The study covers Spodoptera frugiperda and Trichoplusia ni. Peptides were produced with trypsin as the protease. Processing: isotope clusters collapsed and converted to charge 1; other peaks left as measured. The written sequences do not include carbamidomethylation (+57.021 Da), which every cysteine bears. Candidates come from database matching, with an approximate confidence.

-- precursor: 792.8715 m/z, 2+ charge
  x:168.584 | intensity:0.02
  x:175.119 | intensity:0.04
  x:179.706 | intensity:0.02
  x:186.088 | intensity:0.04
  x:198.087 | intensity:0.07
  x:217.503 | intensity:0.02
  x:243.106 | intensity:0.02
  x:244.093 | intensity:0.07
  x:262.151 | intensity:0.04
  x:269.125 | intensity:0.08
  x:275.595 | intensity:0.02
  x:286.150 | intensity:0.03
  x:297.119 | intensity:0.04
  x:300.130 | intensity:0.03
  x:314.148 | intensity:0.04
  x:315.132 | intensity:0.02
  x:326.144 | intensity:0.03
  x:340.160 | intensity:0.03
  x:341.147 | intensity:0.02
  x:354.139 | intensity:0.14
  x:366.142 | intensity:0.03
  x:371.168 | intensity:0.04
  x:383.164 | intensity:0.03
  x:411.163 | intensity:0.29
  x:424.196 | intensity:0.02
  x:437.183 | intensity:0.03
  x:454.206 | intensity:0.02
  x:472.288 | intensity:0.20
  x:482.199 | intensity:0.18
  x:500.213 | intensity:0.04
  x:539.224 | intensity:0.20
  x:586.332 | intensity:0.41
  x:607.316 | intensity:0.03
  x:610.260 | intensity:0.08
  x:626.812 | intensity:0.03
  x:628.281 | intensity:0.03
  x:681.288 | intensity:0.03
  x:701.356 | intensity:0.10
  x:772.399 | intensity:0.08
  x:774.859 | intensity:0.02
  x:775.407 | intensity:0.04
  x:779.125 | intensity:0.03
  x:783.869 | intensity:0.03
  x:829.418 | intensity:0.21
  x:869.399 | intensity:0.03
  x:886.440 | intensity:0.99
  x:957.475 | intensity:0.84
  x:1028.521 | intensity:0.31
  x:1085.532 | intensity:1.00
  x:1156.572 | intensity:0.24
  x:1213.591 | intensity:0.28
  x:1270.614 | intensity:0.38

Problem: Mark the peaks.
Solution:
  175.119 y1
  262.151 y2
  472.288 y4
  586.332 y5
  701.356 y6
  772.399 y7
  829.418 y8
  886.440 y9
  957.475 y10
  1028.521 y11
  1085.532 y12
  1156.572 y13
  1213.591 y14
  1270.614 y15
  244.093 b3
  315.132 b4
  500.213 b7
  626.812 y15-H2O²⁺
  297.119 b4-H2O
  354.139 b5-H2O
  411.163 b6-H2O
  482.199 b7-H2O
  539.224 b8-H2O
  610.260 b9-H2O
  681.288 b10-H2O
  783.869 parent-H2O²⁺
  186.088 int. GGA

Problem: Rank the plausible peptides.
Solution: EGGAGGAGAAGGADNPISR [99%]